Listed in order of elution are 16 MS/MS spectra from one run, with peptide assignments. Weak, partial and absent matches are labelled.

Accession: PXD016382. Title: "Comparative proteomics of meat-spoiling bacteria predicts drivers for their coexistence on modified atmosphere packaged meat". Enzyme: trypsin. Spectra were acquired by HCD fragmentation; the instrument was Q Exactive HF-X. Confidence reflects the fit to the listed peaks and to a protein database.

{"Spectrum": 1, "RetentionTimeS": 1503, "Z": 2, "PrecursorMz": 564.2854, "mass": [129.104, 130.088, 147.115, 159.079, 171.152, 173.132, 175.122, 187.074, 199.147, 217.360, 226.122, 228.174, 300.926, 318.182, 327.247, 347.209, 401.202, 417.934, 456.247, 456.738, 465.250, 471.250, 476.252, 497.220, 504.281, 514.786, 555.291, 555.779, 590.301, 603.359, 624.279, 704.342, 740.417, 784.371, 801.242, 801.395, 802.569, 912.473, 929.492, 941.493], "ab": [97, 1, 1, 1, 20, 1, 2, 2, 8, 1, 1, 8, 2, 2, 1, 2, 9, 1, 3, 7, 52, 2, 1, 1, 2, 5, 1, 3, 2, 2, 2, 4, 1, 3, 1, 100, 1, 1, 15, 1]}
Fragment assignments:
ion	m/z
y1	147.115
y3	318.182
y5	504.281
y6	603.359
y7	740.417
y9	941.493
y9^2+	471.250
b2	187.074
b6	624.279
y1-18	129.104
y1-17	130.088
a2	159.079
Peptide call: GESNHVSVGNK
Confidence: moderate, 75%
Close rivals: anything else, very weak, 25%

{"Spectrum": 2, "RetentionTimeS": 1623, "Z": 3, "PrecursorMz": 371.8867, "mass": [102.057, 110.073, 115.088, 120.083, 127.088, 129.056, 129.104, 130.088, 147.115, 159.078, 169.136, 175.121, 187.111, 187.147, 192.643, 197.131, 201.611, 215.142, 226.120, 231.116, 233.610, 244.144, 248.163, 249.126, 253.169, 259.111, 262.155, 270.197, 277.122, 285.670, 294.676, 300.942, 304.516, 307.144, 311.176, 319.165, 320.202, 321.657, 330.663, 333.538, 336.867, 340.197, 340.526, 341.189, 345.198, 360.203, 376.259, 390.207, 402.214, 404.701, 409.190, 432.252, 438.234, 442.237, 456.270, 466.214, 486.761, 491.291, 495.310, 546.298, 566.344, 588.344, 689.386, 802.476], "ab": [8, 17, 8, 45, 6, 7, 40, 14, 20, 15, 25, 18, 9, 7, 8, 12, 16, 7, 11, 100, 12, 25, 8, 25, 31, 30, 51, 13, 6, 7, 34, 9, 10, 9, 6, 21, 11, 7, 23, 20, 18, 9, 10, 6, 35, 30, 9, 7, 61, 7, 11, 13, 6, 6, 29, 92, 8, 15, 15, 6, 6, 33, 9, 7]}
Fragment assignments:
ion	m/z
y1	147.115
y2	248.163
y3	376.259
y4	491.291
y5	588.344
y5^2+	294.676
y6	689.386
y6^2+	345.198
y7	802.476
y9^3+	333.538
b3	311.176
y1-18	129.104
y1-17	130.088
y5-18^2+	285.670
Peptide call: NPVLTPDKTK as its M+1 isotope
Confidence: very strong, 99%
Close rivals: none
Calculated monoisotopic mass: 1111.6237 Da | Matched intensity: 21% | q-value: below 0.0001

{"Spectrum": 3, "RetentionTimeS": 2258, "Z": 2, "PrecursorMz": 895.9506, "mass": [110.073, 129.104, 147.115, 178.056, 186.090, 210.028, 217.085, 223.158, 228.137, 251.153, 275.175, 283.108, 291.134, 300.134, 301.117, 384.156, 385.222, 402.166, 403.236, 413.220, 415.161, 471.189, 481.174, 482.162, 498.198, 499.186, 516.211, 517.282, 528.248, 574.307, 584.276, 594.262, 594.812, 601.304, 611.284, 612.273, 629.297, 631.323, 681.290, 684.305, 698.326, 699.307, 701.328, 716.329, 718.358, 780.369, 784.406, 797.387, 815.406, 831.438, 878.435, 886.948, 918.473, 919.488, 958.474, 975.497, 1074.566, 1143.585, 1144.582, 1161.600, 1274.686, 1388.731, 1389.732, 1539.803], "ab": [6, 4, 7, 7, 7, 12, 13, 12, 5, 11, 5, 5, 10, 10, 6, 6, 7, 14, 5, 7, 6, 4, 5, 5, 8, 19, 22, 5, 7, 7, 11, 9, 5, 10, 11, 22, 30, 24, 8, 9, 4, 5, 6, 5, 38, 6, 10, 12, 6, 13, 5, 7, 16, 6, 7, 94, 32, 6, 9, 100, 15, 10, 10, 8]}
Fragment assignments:
ion	m/z
y1	147.115
y2	275.175
y3	403.236
y4	517.282
y5	574.307
y6	631.323
y7	718.358
y8	831.438
y9	918.473
y10	975.497
y11	1074.566
y12	1161.600
y13	1274.686
y14	1388.731
b2	217.085
b4	402.166
b5	516.211
b6	629.297
b7	716.329
b8	815.406
y1-18	129.104
y3-18	385.222
y7-17	701.328
y10-17	958.474
y12-18	1143.585
y12-17	1144.582
b4-18	384.156
b5-18	498.198
b5-17	499.186
b6-18	611.284
b6-17	612.273
b7-18	698.326
b7-17	699.307
b8-18	797.387
a6	601.304
int. GQ	186.090
int. NI	228.137
int. GQN	300.134
int. DGQ	301.117
int. GQNI	413.220
int. DGQN	415.161
y14 isotope	1389.732
Peptide call: TDGQNISVGSLSGGNQQK as its M+1 isotope
Confidence: very strong, 99%
Close rivals: none
Calculated monoisotopic mass: 1788.8602 Da | Matched intensity: 79% | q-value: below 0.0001

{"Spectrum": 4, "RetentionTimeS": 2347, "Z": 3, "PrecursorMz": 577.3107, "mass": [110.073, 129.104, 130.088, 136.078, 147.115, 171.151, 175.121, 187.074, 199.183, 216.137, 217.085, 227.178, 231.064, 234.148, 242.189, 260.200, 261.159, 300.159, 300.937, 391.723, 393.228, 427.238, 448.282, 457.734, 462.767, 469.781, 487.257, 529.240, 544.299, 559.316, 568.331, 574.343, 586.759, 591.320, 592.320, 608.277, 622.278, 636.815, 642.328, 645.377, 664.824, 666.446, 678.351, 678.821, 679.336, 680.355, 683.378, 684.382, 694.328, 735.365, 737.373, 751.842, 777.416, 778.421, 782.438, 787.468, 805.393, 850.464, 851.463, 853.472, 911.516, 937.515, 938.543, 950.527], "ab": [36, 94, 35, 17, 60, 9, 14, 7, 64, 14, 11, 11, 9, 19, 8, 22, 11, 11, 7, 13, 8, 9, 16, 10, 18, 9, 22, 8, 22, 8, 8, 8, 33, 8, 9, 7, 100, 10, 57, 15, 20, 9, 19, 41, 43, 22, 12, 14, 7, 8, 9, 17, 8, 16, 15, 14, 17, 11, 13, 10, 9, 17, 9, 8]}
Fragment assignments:
ion	m/z
y1	147.115
y2	260.200
y7	787.468
y8^2+	462.767
y9^2+	544.299
b5	642.328
b6	805.393
b8^2+	529.240
b9^2+	586.759
b10^2+	622.278
b11^2+	678.821
b12^2+	735.365
y1-18	129.104
y1-17	130.088
y2-18	242.189
int. DAI	300.159
H immonium	110.073
Y immonium	136.078
Peptide call: LRQEDYHDDAIILK as its M+1 isotope
Confidence: very strong, 99%
Close rivals: none
Calculated monoisotopic mass: 1727.8842 Da | Matched intensity: 49% | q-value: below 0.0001

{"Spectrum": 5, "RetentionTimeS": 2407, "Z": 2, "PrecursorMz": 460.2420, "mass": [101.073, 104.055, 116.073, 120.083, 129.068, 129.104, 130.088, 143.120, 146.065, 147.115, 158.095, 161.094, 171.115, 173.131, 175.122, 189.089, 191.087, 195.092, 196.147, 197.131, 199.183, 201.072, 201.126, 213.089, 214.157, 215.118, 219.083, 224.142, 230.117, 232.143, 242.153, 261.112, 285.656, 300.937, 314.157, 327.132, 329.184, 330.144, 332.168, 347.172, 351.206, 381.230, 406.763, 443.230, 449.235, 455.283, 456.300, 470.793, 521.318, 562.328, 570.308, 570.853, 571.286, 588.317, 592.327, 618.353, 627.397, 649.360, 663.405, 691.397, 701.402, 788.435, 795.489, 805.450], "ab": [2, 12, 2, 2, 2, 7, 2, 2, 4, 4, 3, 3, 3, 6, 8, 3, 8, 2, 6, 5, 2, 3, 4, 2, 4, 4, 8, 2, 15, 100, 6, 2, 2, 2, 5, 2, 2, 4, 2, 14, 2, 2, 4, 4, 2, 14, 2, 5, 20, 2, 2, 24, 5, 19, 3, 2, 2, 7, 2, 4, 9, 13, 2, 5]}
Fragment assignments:
ion	m/z
y1	175.122
y2	232.143
y3	347.172
y5	588.317
y6	701.402
y6^2+	351.206
y7	788.435
b2	219.083
b3	332.168
y1-17	158.095
y2-17	215.118
y3-17	330.144
y4-17	443.230
y5-17	571.286
b2-18	201.072
b3-18	314.157
a2	191.087
int. SI-28	173.131
int. SI	201.126
int. IQ-28	214.157
int. IQ	242.153
int. SIQ	329.184
Q immonium	101.073
M immonium	104.055
Peptide call: MSIQIN[Deamidated]GR
Confidence: very strong, 99%
Close rivals: none
Calculated monoisotopic mass: 918.4593 Da | Matched intensity: 58% | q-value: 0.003 | Protein match: 33 kDa chaperonin (hslO, A0AB35G132) | Protein positions: 64-71

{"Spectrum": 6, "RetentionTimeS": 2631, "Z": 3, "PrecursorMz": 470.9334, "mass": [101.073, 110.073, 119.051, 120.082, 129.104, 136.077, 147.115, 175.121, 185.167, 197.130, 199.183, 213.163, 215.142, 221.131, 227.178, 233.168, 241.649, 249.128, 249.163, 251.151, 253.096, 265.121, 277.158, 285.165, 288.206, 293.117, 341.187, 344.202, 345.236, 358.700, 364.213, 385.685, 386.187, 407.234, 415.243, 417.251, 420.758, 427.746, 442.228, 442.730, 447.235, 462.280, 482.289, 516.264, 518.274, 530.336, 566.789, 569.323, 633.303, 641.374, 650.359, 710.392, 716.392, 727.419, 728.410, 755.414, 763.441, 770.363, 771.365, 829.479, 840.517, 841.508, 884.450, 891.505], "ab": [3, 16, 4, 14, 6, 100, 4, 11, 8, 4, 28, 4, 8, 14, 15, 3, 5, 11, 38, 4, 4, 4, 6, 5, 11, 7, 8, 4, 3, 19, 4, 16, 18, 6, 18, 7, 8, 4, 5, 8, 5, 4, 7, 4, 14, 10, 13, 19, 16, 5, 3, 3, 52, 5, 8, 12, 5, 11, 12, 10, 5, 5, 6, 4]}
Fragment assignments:
ion	m/z
y1	147.115
y3	407.234
y5	650.359
y6	763.441
y7	891.505
b2	277.158
y1-18	129.104
a2	249.163
int. DKP	341.187
Q immonium	101.073
Y immonium	136.077
Peptide call: LYEIQLDKPYK as its M+1 isotope
Confidence: moderate, 75%
Close rivals: anything else, very weak, 25%

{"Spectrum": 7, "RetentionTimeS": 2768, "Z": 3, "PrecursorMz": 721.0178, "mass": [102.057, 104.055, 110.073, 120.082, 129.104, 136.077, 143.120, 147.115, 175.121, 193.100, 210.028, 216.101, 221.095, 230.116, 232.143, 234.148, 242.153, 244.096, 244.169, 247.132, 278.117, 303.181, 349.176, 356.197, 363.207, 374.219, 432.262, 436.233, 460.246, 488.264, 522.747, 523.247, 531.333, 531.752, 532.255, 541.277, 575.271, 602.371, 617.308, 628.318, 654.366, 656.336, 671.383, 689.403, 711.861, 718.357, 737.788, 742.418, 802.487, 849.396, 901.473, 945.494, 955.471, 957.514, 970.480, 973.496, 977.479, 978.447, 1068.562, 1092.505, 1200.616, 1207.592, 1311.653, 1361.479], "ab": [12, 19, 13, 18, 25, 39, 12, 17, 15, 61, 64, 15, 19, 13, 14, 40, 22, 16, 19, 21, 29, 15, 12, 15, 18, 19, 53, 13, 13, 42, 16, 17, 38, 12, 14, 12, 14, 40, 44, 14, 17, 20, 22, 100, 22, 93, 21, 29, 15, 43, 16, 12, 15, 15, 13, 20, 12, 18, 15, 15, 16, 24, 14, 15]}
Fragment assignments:
ion	m/z
y1	175.121
y2	232.143
y3	303.181
y4	374.219
y5	488.264
y6	617.308
y7	718.357
y8	849.396
y9	978.447
y17^3+	628.318
y18^2+	970.480
b2	221.095
b3	278.117
b9	955.471
b10	1068.562
b12	1311.653
a2	193.100
E immonium	102.057
M immonium	104.055
H immonium	110.073
Y immonium	136.077
Peptide call: GYGILAHQDLNEMTENAAGR as its M+1 isotope
Confidence: very strong, 99%
Close rivals: none
Calculated monoisotopic mass: 2159.0066 Da | Matched intensity: 37% | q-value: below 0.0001 | Protein match: Cysteine--tRNA ligase (cysS, A0AB35FZW8) | Protein positions: 150-169

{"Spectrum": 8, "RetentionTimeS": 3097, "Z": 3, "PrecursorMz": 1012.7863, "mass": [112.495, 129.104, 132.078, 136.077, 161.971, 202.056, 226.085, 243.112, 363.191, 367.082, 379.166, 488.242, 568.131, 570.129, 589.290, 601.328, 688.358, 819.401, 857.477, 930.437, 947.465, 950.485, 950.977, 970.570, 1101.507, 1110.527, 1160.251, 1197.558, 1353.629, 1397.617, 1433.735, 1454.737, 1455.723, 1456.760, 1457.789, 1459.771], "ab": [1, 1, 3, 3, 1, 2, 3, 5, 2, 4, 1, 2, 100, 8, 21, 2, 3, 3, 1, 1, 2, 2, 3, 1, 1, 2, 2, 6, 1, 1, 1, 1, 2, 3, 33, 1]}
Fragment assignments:
ion	m/z
y3	363.191
y5	589.290
y6	688.358
y7	819.401
y8	947.465
y9	1110.527
y10	1197.558
b2	243.112
b10	1101.507
y1-18	129.104
y8-17	930.437
b2-17	226.085
int. SYQ	379.166
Y immonium	136.077
Peptide call: NQSSDYLHGVGDMYDGVSYQMVPESEK as its M+1 isotope
Confidence: strong, 90%
Close rivals: none
Calculated monoisotopic mass: 3034.2961 Da | Matched intensity: 23% | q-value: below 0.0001 | Protein match: LCP family protein (KII88_02755, A0AB35FXY2) | Protein positions: 319-345

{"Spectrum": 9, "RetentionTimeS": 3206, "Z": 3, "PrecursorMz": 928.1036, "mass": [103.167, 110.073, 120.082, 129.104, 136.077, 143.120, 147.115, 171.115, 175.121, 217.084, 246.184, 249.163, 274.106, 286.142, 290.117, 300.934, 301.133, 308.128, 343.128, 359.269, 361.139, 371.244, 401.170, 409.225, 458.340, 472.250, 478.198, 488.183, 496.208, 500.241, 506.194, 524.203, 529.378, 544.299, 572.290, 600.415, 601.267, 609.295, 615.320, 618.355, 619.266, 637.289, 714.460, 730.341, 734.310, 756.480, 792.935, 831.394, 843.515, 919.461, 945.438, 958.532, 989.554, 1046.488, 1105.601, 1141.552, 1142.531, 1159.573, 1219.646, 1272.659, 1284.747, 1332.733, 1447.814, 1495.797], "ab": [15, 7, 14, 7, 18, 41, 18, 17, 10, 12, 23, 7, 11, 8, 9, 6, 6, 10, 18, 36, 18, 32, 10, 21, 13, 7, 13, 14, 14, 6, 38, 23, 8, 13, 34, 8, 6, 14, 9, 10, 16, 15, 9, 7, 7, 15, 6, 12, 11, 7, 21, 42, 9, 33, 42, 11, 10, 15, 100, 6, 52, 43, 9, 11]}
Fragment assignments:
ion	m/z
y1	175.121
y3	371.244
y5	615.320
y6	730.341
y7	831.394
y8	945.438
y9	1046.488
y10	1159.573
y11	1272.659
b2	171.115
b3	286.142
b4	401.170
b5	500.241
y10-18	1141.552
a2	143.120
H immonium	110.073
Y immonium	136.077
Peptide call: GIDDVANM[Oxidation]YHYDVLLTNTDEDPVR as its M+1 isotope
Confidence: moderate, 70%
Close rivals: GIDDVAN[Deamidated]M[Oxidation]YHYDVLLTNTDEDPVR, very weak, 25%

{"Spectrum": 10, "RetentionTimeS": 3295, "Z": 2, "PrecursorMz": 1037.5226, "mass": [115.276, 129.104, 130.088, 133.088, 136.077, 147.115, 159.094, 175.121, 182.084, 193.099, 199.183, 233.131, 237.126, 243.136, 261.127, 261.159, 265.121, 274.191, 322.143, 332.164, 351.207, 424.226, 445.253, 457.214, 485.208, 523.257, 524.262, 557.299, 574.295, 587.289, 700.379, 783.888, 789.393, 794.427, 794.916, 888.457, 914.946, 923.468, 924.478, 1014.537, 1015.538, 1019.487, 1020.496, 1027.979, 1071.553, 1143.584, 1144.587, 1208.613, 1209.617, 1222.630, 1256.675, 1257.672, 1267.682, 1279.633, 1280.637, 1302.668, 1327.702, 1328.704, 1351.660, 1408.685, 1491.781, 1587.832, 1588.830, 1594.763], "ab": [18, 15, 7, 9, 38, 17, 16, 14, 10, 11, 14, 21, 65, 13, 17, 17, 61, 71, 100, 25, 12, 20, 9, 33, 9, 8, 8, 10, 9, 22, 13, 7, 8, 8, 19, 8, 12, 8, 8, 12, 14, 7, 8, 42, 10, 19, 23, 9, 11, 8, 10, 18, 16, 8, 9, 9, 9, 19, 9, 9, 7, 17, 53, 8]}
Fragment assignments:
ion	m/z
y1	147.115
y2	261.159
y3	424.226
y4	587.289
y5	700.379
y8	1014.537
y9	1143.584
y10	1256.675
y11	1327.702
y13	1587.832
b2	265.121
b3	322.143
b4	485.208
y1-18	129.104
y1-17	130.088
a2	237.126
a4	457.214
int. YP-28	233.131
int. IE	243.136
int. YP	261.127
int. PYA	332.164
int. PYAI	445.253
int. PYAIE	574.295
Y immonium	136.077
y8 isotope	1015.538
y9 isotope	1144.587
y10 isotope	1257.672
y11 isotope	1328.704
y13 isotope	1588.830
Peptide call: TYGYPYAIESQVLYYNK as its M+2 isotope
Confidence: very strong, 99%
Close rivals: none
Calculated monoisotopic mass: 2070.9939 Da | Matched intensity: 61% | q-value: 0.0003 | Protein match: Extracellular solute-binding protein (C122C_0553, A0A9Q3XTF9) | Protein positions: 139-155

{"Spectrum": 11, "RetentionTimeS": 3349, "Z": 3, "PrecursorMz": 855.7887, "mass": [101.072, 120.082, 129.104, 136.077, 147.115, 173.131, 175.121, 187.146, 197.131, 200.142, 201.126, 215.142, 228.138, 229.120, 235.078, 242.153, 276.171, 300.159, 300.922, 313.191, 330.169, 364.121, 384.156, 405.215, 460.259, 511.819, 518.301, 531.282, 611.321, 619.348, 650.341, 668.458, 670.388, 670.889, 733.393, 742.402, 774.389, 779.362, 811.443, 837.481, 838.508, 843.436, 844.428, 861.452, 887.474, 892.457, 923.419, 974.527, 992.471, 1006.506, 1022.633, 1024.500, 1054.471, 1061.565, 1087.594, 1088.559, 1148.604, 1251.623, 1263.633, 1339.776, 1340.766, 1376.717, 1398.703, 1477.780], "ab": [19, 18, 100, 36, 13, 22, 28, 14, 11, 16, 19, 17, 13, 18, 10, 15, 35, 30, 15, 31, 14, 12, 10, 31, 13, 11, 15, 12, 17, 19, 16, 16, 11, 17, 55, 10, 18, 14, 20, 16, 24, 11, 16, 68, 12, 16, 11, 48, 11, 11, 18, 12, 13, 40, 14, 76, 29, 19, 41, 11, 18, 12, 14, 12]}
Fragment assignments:
ion	m/z
y1	175.121
y2	276.171
y3	405.215
y4	518.301
y5	619.348
y6	733.393
y7	861.452
y9	1061.565
y10	1148.604
y11	1263.633
y12	1376.717
y13	1477.780
b2	201.126
b5^2+	242.153
b8	811.443
b10	1087.594
y7-18	843.436
y7-17	844.428
a2	173.131
int. LT-28	187.146
int. LT-18	197.131
int. LT	215.142
int. LD	229.120
int. TLD	330.169
int. PGND	384.156
Q immonium	101.072
Y immonium	136.077
Peptide call: TVKPGNDVYLTLDSSLQNTLETR as its M+1 isotope
Confidence: very strong, 99%
Close rivals: none
Calculated monoisotopic mass: 2563.3130 Da | Matched intensity: 46% | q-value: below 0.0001

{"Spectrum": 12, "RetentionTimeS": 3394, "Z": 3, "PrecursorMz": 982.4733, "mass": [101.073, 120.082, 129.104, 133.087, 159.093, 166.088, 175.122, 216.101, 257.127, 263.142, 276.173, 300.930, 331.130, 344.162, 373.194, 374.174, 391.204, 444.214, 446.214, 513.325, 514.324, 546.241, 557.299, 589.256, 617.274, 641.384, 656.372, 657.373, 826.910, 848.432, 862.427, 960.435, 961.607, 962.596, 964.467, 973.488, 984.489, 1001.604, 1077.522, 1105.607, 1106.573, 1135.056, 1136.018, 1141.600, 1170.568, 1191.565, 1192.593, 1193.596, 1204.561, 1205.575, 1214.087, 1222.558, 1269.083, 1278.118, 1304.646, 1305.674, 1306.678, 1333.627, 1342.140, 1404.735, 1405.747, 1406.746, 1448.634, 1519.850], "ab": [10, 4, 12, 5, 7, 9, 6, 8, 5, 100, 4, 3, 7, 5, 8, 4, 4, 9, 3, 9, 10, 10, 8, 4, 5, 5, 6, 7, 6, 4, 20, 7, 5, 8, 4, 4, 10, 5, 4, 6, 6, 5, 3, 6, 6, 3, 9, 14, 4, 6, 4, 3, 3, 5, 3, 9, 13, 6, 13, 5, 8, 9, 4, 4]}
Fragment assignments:
ion	m/z
y1	166.088
y2	263.142
y3	391.204
y10	1222.558
b2	276.173
b10	1141.600
b15^2+	826.910
b16^2+	862.427
b18^2+	984.489
b19^2+	1077.522
b20^2+	1135.056
b21^2+	1170.568
b22^2+	1214.087
b23^2+	1278.118
b24^2+	1342.140
y3-18	373.194
y3-17	374.174
y8-18	960.435
y10-18	1204.561
b22-17^2+	1205.575
b24-17^2+	1333.627
int. SQ	216.101
int. QQ	257.127
int. SQQ	344.162
int. PFWD	546.241
Q immonium	101.073
F immonium	120.082
W immonium	159.093
Peptide call: KFPTIMGTQHPDNANAPFWDASQQPF
Confidence: strong, 90%
Close rivals: none
Calculated monoisotopic mass: 2944.3603 Da | Matched intensity: 55% | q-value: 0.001 | Peptide ends: one end was not made by the enzyme

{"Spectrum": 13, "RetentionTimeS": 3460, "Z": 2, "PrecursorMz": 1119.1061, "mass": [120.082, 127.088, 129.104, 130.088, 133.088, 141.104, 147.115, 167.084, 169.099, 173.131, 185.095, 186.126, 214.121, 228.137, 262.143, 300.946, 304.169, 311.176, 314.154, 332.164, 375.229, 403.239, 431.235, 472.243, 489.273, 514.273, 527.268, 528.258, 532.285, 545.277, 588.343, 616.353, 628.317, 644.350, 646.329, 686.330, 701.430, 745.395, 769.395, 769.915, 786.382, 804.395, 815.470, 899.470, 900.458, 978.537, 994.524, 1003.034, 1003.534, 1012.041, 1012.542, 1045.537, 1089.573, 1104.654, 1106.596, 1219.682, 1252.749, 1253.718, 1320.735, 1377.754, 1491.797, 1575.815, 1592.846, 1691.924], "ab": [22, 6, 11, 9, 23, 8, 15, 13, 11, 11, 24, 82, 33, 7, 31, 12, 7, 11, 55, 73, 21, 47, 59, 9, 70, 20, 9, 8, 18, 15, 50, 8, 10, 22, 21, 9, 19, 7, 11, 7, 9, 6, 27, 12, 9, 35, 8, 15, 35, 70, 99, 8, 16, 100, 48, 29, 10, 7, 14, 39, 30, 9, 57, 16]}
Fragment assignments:
ion	m/z
y1	147.115
y2	262.143
y3	375.229
y4	489.273
y5	588.343
y6	701.430
y7	815.470
y8	978.537
y9	1106.596
y10	1219.682
y11	1320.735
y12	1377.754
y13	1491.797
y14	1592.846
y15	1691.924
y18^2+	1012.041
b2	214.121
b3	311.176
b5	545.277
b6	644.350
b7	745.395
y1-18	129.104
y1-17	130.088
y4-17	472.243
y9-17	1089.573
y14-17	1575.815
y18-18^2+	1003.034
y18-17^2+	1003.534
b5-18	527.268
b5-17	528.258
a2	186.126
a6	616.353
int. PS-18	167.084
int. PS	185.095
int. NI	228.137
int. PSF-18	314.154
int. PSF	332.164
int. VPSF	431.235
int. PSFVT	532.285
int. PSFVTN	646.329
F immonium	120.082
y18^2+ isotope	1012.542
Peptide call: NVPSFVTNGTIQYNIVNLDK as its M+1 isotope
Confidence: very strong, 99%
Close rivals: none
Calculated monoisotopic mass: 2235.1535 Da | Matched intensity: 78% | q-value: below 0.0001 | Protein match: Phosphoglycerate dehydrogenase (KIJ07_06410, A0ABS7V3U0) | Protein positions: 292-311

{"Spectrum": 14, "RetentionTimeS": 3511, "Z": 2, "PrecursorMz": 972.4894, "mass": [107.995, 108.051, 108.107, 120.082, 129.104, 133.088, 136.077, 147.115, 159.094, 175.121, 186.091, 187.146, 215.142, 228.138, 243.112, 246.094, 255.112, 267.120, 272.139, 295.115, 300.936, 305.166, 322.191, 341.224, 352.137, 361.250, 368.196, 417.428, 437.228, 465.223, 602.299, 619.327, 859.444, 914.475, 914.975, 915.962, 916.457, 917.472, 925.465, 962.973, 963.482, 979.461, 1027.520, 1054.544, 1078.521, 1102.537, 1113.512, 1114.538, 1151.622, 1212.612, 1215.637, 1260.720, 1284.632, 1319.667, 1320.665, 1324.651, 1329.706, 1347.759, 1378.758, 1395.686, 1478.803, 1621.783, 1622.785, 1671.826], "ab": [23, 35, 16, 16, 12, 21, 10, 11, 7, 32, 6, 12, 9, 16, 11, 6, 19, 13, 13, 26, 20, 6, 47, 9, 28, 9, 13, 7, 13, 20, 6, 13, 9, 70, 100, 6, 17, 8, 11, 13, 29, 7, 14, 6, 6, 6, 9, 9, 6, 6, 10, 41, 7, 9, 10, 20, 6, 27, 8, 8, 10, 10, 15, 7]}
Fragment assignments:
ion	m/z
y1	175.121
y2	322.191
y7	1027.520
y10	1324.651
y11	1395.686
y13	1671.826
y14^2+	914.475
b2	272.139
b5	619.327
b8	916.457
b9	1102.537
b10	1215.637
b13	1621.783
y2-17	305.166
b2-17	255.112
b3-17	368.196
b5-17	602.299
prec-18^2+	962.973
prec-17^2+	963.482
F immonium	120.082
Y immonium	136.077
W immonium	159.094
y14^2+ isotope	914.975
b13 isotope	1622.785
Peptide call: DRLYAPAEWLNYEFR as its M+1 isotope
Confidence: very strong, 99%
Close rivals: none
Calculated monoisotopic mass: 1941.9373 Da | Matched intensity: 49% | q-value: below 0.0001

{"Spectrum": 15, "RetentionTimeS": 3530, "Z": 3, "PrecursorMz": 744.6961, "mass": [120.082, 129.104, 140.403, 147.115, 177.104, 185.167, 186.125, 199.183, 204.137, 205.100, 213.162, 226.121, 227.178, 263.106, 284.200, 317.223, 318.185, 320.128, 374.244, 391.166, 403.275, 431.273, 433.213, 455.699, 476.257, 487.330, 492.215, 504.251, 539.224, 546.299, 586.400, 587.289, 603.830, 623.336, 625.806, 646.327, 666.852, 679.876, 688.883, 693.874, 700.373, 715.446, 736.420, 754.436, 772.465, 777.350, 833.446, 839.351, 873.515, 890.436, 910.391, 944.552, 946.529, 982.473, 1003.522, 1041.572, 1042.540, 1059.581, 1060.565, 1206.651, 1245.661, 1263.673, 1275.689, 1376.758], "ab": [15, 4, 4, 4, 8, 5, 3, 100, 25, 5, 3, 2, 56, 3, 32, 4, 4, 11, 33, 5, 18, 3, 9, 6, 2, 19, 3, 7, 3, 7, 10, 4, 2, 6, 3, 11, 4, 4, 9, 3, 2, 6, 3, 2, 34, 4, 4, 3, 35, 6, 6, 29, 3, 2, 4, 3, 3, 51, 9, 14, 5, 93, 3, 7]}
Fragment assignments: none made
Peptide call: not identified

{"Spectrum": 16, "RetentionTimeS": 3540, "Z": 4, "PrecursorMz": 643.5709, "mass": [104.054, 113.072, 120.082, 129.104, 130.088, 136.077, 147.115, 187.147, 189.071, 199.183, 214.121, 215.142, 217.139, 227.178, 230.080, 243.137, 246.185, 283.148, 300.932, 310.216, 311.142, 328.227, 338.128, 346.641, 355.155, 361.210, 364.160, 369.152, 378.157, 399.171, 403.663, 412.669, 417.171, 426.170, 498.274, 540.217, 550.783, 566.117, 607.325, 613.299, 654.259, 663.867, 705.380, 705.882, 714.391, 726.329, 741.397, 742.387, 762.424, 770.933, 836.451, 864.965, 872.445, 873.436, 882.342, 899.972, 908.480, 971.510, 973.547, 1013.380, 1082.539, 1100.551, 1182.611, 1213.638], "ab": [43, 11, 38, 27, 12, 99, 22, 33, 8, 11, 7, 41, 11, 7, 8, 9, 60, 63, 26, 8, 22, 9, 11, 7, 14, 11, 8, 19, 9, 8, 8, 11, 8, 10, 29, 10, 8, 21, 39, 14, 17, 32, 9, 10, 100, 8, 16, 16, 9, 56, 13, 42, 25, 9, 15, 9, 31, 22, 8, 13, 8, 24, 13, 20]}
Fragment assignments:
ion	m/z
y1	147.115
y2	246.185
y3	361.210
y4	498.274
y5	613.299
y6	741.397
y7	872.445
y8	971.510
y9	1100.551
y9^2+	550.783
y10	1213.638
y10^2+	607.325
y11^2+	663.867
y12^2+	714.391
y13^2+	770.933
y14^2+	836.451
y15^2+	864.965
y16^2+	908.480
b2	311.142
b3	426.170
b4	540.217
b5	654.259
y1-18	129.104
y1-17	130.088
y9-18	1082.539
y12-18^2+	705.380
y12-17^2+	705.882
y13-17^2+	762.424
y16-17^2+	899.972
b8-17	882.342
b9-17	1013.380
a2	283.148
int. IT-28	187.147
int. GM	189.071
int. LL-28	199.183
int. IT	215.142
int. LL	227.178
int. DN	230.080
int. LE	243.137
int. ITL-18	310.216
int. ITL	328.227
M immonium	104.054
F immonium	120.082
Y immonium	136.077
Peptide call: YFDNNTSGMITLLEVMKDHDVK as its M+1 isotope
Confidence: very strong, 99%
Close rivals: none
Calculated monoisotopic mass: 2569.2193 Da | Matched intensity: 83% | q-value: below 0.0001